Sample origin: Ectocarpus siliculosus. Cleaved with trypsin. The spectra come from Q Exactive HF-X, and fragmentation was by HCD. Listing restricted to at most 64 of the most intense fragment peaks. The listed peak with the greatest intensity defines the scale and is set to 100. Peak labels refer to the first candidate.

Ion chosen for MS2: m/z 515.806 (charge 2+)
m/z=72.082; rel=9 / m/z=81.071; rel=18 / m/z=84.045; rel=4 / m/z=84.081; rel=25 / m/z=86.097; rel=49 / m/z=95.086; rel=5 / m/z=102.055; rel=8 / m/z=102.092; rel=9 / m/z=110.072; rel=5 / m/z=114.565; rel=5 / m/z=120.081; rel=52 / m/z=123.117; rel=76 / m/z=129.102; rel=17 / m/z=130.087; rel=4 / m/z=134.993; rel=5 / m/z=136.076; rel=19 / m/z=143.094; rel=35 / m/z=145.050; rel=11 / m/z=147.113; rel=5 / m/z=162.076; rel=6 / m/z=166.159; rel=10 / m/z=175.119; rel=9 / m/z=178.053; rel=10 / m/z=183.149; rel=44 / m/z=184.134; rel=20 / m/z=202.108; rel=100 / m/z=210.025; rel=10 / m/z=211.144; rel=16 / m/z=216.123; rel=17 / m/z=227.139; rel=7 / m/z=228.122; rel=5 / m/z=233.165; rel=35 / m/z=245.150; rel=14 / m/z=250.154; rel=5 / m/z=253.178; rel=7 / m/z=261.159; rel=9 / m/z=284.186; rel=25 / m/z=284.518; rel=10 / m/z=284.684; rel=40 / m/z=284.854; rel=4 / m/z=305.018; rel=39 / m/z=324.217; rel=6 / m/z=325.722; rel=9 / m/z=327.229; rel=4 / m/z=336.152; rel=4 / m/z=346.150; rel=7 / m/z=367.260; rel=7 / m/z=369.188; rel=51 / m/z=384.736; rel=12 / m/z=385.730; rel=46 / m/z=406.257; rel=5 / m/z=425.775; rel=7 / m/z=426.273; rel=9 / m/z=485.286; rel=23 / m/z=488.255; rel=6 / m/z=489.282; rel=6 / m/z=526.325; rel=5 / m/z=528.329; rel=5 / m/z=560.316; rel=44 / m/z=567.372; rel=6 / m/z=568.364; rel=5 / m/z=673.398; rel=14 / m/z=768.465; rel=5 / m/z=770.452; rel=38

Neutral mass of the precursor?
That works out to 1029.597 Da: (m/z − 1.00728) × 2.

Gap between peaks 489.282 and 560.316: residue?
The distance between the peaks is 71.034, which fits the residue mass of alanine (A), 71.037.

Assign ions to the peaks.
175.119: y(1)
489.282: y(4)
560.316: y(5)
673.398: y(6)
770.452: y(7)
385.730: y(7)^2
261.159: b(2)
233.165: a(2)
86.097: Imm-L/I
120.081: Imm-F

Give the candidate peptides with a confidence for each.
FLPIANISR
Confidence: confident

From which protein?
Transcription factor CBF/NF-Y/archaeal histone domain-containing protein (Esi_0201_0038, D8LI34), residues 21 to 29 (shared; other genes: 1).